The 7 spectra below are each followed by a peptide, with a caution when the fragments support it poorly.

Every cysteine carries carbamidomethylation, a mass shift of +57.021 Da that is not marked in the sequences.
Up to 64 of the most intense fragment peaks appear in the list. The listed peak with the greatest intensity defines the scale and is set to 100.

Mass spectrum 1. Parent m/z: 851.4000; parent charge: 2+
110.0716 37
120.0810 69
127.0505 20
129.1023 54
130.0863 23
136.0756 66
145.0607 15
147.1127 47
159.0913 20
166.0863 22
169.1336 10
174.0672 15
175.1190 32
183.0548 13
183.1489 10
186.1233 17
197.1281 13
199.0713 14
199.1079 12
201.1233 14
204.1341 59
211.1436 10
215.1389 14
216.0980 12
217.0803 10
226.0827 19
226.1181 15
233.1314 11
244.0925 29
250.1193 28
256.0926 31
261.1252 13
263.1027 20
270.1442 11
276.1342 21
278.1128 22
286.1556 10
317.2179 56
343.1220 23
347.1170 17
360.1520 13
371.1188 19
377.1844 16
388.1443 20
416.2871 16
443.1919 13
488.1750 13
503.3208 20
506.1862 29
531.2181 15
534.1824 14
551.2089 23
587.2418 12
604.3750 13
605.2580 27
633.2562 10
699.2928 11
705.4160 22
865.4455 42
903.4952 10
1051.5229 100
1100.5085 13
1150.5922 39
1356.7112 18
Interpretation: GSENYVWCTTSVLGK isolated at M+1
ID confidence: high
Cleavages seen: 11 of 14 | Stretches of unproven order: G1-S2, E3-N4
Labelled peaks: {"1051.5229": "y9", "136.0756": "imm Y", "204.1341": "y2", "317.2179": "y3", "129.1023": "y1-18", "147.1127": "y1", "865.4455": "y8", "1150.5922": "y10", "256.0926": "b3-18", "244.0925": "internal EN", "250.1193": "internal NY-28", "130.0863": "y1-17", "551.2089": "b5", "278.1128": "internal NY", "705.4160": "y7", "388.1443": "b4", "159.0913": "imm W", "503.3208": "y5", "127.0505": "b2-18", "371.1188": "b4-17", "226.0827": "internal EN-18", "186.1233": "y2-18", "347.1170": "internal WC", "377.1844": "internal NYV", "416.2871": "y4", "145.0607": "b2", "534.1824": "b5-17", "199.0713": "internal SE-18", "360.1520": "a4", "216.0980": "internal EN-28", "217.0803": "internal SE", "286.1556": "internal VW", "633.2562": "b6-17"}

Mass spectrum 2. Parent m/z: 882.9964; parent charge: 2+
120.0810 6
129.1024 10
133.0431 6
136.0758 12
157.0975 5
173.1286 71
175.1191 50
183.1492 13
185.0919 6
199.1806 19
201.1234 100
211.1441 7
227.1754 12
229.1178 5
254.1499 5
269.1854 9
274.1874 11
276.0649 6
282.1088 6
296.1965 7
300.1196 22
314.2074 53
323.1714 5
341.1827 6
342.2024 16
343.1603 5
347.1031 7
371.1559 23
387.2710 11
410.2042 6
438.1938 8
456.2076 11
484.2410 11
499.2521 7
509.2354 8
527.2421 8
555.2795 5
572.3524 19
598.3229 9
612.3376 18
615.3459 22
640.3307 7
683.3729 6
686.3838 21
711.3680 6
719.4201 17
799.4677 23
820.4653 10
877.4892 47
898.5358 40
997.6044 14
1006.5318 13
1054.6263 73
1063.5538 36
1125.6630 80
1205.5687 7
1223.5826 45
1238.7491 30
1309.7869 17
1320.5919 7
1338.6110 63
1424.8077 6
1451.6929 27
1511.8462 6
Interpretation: [Formyl]-KPSDALAGVVLAPTLER
ID confidence: fairly high
Cleavages seen: 13 of 16 | Stretches of unproven order: P13-E16
Labelled peaks: {"1125.6630": "y11", "1054.6263": "y10", "175.1191": "y1", "898.5358": "y8", "1238.7491": "y12", "799.4677": "y7", "371.1559": "internal PSDA", "300.1196": "internal PSD", "615.3459": "y5", "686.3838": "y6", "612.3376": "a6", "1309.7869": "y13", "997.6044": "y9", "484.2410": "internal PSDAL", "456.2076": "b4", "129.1024": "a1", "598.3229": "y5-17", "438.1938": "b4-18", "527.2421": "b5", "509.2354": "b5-18", "640.3307": "b6", "499.2521": "a5", "282.1088": "internal PSD-18", "1424.8077": "y14", "683.3729": "a7", "341.1827": "b3", "711.3680": "b7", "1511.8462": "y15", "254.1499": "b2", "555.2795": "internal PSDALA", "157.0975": "b1", "323.1714": "b3-18"}

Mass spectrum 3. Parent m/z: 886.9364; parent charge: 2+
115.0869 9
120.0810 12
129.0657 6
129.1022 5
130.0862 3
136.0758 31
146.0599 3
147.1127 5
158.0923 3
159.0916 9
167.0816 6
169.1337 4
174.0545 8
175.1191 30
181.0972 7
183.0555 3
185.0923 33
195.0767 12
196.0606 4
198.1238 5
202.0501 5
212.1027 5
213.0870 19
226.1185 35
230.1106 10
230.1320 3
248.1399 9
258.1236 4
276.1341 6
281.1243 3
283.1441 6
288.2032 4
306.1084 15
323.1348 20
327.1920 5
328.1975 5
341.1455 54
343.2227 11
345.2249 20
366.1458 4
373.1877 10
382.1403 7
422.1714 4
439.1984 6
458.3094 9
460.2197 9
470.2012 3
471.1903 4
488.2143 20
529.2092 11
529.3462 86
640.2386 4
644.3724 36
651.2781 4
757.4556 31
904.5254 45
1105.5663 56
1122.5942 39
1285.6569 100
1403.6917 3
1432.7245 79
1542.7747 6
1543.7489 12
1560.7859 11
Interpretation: DPQFYW[Dioxidation]FIDALGIR
ID confidence: fairly high
Cleavages seen: 12 of 13 | Stretches of unproven order: D1-P2
Labelled peaks: {"1285.6569": "y10", "529.3462": "y5", "1432.7245": "y11", "1105.5663": "y9-17", "341.1455": "b3", "904.5254": "y8", "1122.5942": "y9", "644.3724": "y6", "226.1185": "internal PQ", "185.0923": "a2", "136.0758": "imm Y", "757.4556": "y7", "175.1191": "y1", "488.2143": "b4", "345.2249": "y3", "323.1348": "b3-18", "213.0870": "b2", "195.0767": "b2-18", "120.0810": "imm F", "1543.7489": "y12-17", "1560.7859": "y12", "529.2092": "internal FYW[Dioxidation]", "373.1877": "internal PQF", "458.3094": "y4", "460.2197": "a4", "248.1399": "internal QF-28", "159.0916": "imm W", "382.1403": "internal YW[Dioxidation]", "1542.7747": "y12-18", "439.1984": "internal QFY", "276.1341": "internal QF", "198.1238": "internal PQ-28", "328.1975": "y3-17", "651.2781": "b5", "288.2032": "y2", "366.1458": "internal W[Dioxidation]F", "471.1903": "b4-17", "158.0923": "y1-17", "470.2012": "b4-18"}

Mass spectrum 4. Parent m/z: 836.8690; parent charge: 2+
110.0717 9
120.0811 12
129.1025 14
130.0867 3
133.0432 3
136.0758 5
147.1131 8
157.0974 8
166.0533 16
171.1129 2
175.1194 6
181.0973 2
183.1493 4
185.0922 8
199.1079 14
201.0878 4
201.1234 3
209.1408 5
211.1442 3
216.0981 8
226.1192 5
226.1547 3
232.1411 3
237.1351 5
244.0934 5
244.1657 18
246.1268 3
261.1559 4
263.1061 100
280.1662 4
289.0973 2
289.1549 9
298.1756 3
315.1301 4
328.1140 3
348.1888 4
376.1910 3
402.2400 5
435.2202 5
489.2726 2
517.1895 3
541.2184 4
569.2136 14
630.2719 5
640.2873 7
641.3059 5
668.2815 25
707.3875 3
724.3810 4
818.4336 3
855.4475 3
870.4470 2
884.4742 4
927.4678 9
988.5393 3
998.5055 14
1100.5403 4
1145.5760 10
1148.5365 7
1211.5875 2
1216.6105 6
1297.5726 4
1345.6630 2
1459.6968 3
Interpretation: GCDVHVPMCQLLPM[Oxidation]
ID confidence: low
Labelled peaks: {"263.1061": "y2", "668.2815": "b6", "166.0533": "y1", "199.1079": "y2-64", "569.2136": "b5", "110.0717": "imm H", "640.2873": "a6", "630.2719": "internal PMCQL", "541.2184": "a5", "376.1910": "y3", "133.0432": "imm C(cam)", "517.1895": "internal PMCQ", "489.2726": "y4"}

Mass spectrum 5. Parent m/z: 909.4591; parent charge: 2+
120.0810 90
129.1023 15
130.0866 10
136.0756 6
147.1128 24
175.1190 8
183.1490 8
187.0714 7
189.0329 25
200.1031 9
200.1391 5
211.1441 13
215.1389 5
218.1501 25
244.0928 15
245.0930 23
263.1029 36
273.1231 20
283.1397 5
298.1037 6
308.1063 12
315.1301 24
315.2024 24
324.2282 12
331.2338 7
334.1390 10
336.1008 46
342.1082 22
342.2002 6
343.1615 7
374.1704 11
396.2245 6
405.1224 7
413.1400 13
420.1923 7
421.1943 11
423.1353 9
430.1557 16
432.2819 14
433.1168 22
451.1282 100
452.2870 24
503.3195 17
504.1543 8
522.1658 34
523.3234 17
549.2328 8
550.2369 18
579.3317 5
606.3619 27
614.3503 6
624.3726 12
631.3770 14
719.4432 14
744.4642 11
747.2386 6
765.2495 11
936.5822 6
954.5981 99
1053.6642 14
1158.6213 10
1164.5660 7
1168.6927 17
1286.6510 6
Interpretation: [Formyl]-CFDAQDVPLLQATIAK
ID confidence: fairly high
Cleavages seen: 14 of 15 | Stretches of unproven order: P8-L9
Labelled peaks: {"451.1282": "b3", "954.5981": "y9", "120.0810": "imm F", "336.1008": "b2", "263.1029": "internal FD", "522.1658": "b4", "218.1501": "y2", "189.0329": "b1", "147.1128": "y1", "452.2870": "internal PLLQ", "315.1301": "internal DAQ", "433.1168": "b3-18", "523.3234": "internal PLLQA", "1168.6927": "y11", "503.3195": "y5", "430.1557": "internal DAQD", "129.1023": "y1-18", "244.0928": "internal QD", "1053.6642": "y10", "631.3770": "y6", "432.2819": "y4", "211.1441": "internal PL", "308.1063": "a2", "324.2282": "internal PLL", "624.3726": "internal PLLQAT", "744.4642": "y7", "765.2495": "b6", "130.0866": "y1-17", "334.1390": "internal FDA", "200.1031": "internal AQ", "423.1353": "a3", "183.1490": "internal PL-28", "504.1543": "b4-18", "187.0714": "internal DA", "331.2338": "y3", "343.1615": "internal QDV", "747.2386": "b6-18", "936.5822": "y9-18", "614.3503": "y6-17", "215.1389": "internal TI", "200.1391": "y2-18"}

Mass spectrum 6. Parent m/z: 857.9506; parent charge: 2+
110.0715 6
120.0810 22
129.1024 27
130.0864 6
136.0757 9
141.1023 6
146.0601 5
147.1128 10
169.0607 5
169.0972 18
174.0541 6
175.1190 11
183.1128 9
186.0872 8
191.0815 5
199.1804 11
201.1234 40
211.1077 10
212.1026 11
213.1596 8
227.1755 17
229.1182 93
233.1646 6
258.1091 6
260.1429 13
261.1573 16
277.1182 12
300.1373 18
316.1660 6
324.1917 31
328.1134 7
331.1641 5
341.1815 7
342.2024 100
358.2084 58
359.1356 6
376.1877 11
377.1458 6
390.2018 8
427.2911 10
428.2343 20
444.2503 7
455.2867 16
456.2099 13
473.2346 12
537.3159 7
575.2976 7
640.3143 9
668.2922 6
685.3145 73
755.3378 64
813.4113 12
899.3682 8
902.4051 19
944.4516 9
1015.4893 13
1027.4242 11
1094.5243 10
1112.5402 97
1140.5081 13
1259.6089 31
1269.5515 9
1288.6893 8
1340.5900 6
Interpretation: EVLLFPAMKPDDPNK isolated at M+1
ID confidence: high
Cleavages seen: 12 of 14 | Protein's organism: Spodoptera frugiperda | Stretches of unproven order: E1-V2, P10-D11
Labelled peaks: {"342.2024": "b3", "1112.5402": "y10", "229.1182": "b2", "685.3145": "y6", "358.2084": "y3", "201.1234": "a2", "324.1917": "b3-18", "1259.6089": "y11", "129.1024": "y1-18", "120.0810": "imm F", "428.2343": "internal PAMK", "169.0972": "internal PA", "300.1373": "internal PAM", "227.1755": "internal LL", "455.2867": "b4", "261.1573": "y2", "456.2099": "y4-17", "260.1429": "internal MK", "1015.4893": "y9", "813.4113": "y7", "473.2346": "y4", "199.1804": "internal LL-28", "212.1026": "internal PN", "211.1077": "b2-18", "147.1128": "y1", "1094.5243": "y10-18", "427.2911": "a4", "944.4516": "y8", "640.3143": "internal PAMKPD", "213.1596": "internal VL", "341.1815": "y3-17", "328.1134": "internal PDD", "316.1660": "internal FPA", "668.2922": "y6-17", "130.0864": "y1-17", "141.1023": "internal PA-28"}

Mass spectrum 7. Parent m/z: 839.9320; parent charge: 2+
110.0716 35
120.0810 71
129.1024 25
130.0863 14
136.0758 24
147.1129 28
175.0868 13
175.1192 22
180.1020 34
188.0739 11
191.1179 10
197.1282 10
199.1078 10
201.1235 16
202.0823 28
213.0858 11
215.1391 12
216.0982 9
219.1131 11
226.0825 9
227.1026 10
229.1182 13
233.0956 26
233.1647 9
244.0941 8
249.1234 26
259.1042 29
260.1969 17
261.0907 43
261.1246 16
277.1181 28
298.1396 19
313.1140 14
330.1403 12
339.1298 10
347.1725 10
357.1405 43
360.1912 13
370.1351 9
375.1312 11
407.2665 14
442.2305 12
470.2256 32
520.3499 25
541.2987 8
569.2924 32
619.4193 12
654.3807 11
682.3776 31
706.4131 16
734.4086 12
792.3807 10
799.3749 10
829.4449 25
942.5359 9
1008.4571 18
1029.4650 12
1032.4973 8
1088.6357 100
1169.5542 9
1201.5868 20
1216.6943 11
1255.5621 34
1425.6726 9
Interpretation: MENSGAPGSDIVLFIK isolated at M+1
ID confidence: high
Cleavages seen: 9 of 15 | Stretches of unproven order: M1-E2, G5-A6, P7-I11
Labelled peaks: {"1088.6357": "y10", "120.0810": "imm F", "357.1405": "internal PGSD", "261.0907": "b2", "569.2924": "internal PGSDIV", "470.2256": "internal PGSDI", "259.1042": "internal NSG", "147.1129": "y1", "233.0956": "a2", "129.1024": "y1-18", "520.3499": "y4", "260.1969": "y2", "407.2665": "y3", "130.0863": "y1-17", "330.1403": "internal NSGA", "619.4193": "y5", "375.1312": "b3", "1216.6943": "y12", "216.0982": "internal SGA"}

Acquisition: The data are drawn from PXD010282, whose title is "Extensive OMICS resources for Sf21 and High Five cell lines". Species in the dataset: Spodoptera frugiperda and Trichoplusia ni. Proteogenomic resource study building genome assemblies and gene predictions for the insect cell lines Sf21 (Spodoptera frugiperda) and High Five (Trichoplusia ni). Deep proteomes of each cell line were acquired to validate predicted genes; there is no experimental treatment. Digestion was done with trypsin. These are deconvoluted peaks, so an ion of higher charge, the precursor included, can appear at its 1+ m/z.